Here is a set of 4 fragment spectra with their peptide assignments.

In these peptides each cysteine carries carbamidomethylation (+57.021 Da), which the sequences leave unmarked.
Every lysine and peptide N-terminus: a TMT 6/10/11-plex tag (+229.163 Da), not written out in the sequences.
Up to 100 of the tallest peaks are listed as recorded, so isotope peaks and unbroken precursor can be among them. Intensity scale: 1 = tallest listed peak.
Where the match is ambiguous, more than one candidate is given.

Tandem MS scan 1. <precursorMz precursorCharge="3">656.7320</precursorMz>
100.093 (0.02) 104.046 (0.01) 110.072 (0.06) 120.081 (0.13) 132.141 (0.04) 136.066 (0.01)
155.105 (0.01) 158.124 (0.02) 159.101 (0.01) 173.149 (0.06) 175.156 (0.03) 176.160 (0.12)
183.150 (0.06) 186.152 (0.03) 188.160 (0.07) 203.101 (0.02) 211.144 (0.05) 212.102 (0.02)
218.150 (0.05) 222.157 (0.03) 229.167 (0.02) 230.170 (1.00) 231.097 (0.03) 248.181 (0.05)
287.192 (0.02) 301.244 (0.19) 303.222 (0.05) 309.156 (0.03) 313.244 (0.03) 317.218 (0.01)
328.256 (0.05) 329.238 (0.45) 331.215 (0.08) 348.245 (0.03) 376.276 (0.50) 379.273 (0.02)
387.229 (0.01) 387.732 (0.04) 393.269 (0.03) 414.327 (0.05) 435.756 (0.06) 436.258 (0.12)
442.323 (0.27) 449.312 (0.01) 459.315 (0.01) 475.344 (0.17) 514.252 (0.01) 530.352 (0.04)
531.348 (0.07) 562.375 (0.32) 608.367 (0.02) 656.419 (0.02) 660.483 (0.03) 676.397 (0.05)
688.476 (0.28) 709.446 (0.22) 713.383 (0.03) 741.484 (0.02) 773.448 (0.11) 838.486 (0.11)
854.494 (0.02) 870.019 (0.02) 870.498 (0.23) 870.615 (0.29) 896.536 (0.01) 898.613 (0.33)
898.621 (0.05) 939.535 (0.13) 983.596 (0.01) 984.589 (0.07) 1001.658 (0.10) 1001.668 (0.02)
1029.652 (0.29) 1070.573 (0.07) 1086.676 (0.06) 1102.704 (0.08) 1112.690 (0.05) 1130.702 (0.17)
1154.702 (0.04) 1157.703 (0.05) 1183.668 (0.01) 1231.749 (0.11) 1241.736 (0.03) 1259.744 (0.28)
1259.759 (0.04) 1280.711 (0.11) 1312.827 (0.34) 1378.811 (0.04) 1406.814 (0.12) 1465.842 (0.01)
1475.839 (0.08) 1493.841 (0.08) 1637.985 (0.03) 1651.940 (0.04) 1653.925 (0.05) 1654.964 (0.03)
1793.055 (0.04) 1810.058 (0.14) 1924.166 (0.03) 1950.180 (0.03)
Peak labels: 120.08 -> immonium F, 230.17 -> tag ion, 303.22 -> a1+, 331.22 -> b1+, 376.28 -> y1+, 393.27 -> b3++, 475.34 -> y2+, 562.38 -> y3+, 660.48 -> a2+, 688.48 -> b2+, 709.45 -> y4+, 838.49 -> y5+, 870.62 -> a4+, 898.61 -> b4+, 939.54 -> y6+, 984.59 -> p++, 1001.66 -> a5+, 1029.65 -> b5+, 1070.57 -> y7+, 1102.70 -> a6+, 1112.69 -> b6-H2O+, 1130.70 -> b6+, 1183.67 -> y8+, 1231.75 -> a7+, 1241.74 -> b7-H2O+, 1259.74 -> b7+, 1280.71 -> y9+, 1378.81 -> a8+, 1406.81 -> b8+, 1465.84 -> a9+, 1475.84 -> b9-H2O+, 1493.84 -> b9+
Candidate sequences: {"TKPLMTEFSVK": "99%"}
Mods: only the fixed ones
Intensity explained: 58%
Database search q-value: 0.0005
Organism: Homo sapiens

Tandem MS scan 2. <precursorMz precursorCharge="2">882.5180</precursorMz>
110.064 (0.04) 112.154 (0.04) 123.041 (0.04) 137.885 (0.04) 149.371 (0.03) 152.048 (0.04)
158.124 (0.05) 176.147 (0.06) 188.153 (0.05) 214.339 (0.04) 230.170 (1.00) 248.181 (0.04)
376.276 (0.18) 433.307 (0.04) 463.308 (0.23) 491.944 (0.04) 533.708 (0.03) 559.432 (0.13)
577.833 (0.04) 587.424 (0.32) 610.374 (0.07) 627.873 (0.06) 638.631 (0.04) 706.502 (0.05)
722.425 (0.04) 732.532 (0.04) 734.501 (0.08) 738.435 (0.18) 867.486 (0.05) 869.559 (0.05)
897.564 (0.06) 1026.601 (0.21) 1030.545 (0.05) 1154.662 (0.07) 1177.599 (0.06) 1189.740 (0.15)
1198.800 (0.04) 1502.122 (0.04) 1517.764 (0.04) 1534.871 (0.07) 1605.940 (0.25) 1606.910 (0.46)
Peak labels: 230.17 -> tag ion, 376.28 -> y1+, 463.31 -> y2+, 559.43 -> a1+, 577.83 -> b5++, 587.42 -> b1+, 610.37 -> y3+, 706.50 -> a2+, 734.50 -> b2+, 738.44 -> y4+, 867.49 -> y5+, 869.56 -> a3+, 897.56 -> b3+, 1026.60 -> b4+, 1030.55 -> y6+, 1154.66 -> b5+, 1177.60 -> y7+
Candidate sequences: {"KFYEQFSK": "99%"}
Mods: only the fixed ones
Intensity explained: 61%
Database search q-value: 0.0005
Organism: Homo sapiens

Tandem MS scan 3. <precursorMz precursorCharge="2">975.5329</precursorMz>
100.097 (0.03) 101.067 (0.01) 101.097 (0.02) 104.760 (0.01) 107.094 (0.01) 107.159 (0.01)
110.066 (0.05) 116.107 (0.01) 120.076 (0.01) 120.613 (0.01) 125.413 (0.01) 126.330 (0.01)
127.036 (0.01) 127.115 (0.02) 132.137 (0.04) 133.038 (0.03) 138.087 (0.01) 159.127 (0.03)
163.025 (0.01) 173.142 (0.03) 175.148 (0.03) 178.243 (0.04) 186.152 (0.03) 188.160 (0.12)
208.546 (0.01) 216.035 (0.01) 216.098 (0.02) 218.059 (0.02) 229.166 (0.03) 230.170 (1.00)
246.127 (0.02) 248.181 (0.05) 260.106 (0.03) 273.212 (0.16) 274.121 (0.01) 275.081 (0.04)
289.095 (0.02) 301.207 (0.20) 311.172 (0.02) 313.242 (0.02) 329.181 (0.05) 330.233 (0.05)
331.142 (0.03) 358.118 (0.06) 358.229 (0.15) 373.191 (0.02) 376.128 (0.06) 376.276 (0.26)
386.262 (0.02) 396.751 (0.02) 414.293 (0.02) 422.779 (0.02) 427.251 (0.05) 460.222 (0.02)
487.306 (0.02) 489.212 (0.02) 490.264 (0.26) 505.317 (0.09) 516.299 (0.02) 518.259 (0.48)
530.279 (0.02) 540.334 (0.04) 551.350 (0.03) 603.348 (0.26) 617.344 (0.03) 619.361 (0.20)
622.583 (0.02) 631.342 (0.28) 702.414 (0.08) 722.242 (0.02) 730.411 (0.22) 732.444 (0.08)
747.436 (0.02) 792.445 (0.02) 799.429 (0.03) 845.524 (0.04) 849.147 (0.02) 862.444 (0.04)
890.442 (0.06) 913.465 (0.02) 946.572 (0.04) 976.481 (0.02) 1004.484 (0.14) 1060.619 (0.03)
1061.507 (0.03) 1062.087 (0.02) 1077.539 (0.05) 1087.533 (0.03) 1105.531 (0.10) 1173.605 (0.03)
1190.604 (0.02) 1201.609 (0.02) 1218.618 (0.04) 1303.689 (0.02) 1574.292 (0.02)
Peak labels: 216.10 -> int NT, 218.06 -> int GC, 230.17 -> tag ion, 246.13 -> int CI-CO, 260.11 -> int VC, 273.21 -> a1+, 274.12 -> int CI, 275.08 -> int CN, 301.21 -> b1+, 311.17 -> int NTL-H2O, 329.18 -> int NTL, 330.23 -> a2+, 331.14 -> int GCI, 358.12 -> int CNT-H2O, 358.23 -> b2+, 373.19 -> int CIV, 376.13 -> int CNT, 376.28 -> y1+, 487.31 -> y2-H2O+, 489.21 -> int CNTL, 490.26 -> a3+, 505.32 -> y2+, 518.26 -> b3+, 603.35 -> a4+, 619.36 -> y3+, 631.34 -> b4+, 702.41 -> a5+, 730.41 -> b5+, 732.44 -> y4+, 845.52 -> y5+, 862.44 -> a6+, 890.44 -> b6+, 946.57 -> y6+, 1004.48 -> b7+, 1060.62 -> y7+, 1077.54 -> a8+, 1105.53 -> b8+, 1218.62 -> b9+
Candidate sequences: {"AGCIVCNTLINEK": "99%"}
Mods: only the fixed ones
Intensity explained: 77%
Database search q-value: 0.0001
Organism: Homo sapiens

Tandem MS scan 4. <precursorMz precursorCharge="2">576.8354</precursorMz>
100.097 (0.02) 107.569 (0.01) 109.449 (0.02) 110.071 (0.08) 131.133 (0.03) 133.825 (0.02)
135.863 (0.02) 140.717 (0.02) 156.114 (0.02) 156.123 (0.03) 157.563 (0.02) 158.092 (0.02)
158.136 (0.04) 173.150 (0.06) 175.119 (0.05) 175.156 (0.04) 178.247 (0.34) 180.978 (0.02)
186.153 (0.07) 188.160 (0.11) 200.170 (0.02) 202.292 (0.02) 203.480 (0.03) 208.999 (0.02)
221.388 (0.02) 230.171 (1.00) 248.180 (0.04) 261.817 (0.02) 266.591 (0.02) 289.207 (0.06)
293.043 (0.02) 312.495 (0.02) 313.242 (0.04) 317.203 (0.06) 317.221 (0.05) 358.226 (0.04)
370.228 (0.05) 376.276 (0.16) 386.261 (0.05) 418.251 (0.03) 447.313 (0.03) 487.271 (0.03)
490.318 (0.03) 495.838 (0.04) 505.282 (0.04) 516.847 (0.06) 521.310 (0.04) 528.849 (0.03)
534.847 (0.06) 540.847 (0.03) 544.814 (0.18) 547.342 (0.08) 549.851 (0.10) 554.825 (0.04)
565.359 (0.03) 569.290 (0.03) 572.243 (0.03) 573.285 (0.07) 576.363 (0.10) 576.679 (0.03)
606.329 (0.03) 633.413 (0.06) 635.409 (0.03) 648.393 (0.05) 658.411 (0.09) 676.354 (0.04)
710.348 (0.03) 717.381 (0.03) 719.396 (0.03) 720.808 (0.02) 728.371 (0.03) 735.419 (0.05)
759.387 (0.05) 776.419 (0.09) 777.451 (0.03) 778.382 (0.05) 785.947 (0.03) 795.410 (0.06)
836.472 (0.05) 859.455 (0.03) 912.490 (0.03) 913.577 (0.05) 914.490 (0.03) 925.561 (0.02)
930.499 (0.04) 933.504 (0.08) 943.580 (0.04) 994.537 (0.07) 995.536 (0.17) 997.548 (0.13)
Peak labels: 131.13 -> tag reporter, 230.17 -> tag ion, 289.21 -> a1+, 317.20 -> b1+, 376.28 -> y1+, 418.25 -> b2+, 487.27 -> b3-H2O+, 490.32 -> y2+, 505.28 -> b3+, 547.34 -> y3+, 606.33 -> b4+, 648.39 -> y4+, 735.42 -> y5+, 759.39 -> b6-H2O+, 836.47 -> y6+
Candidate sequences: {"STSTGNK": "90%"}
Mods: only the fixed ones
Intensity explained: 32%
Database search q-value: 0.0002
Organism: Homo sapiens

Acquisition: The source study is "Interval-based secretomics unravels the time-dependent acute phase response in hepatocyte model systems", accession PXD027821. Organism: Homo sapiens. Digestion of the proteins employed trypsin. Tandem mass spectra were obtained on Q Exactive.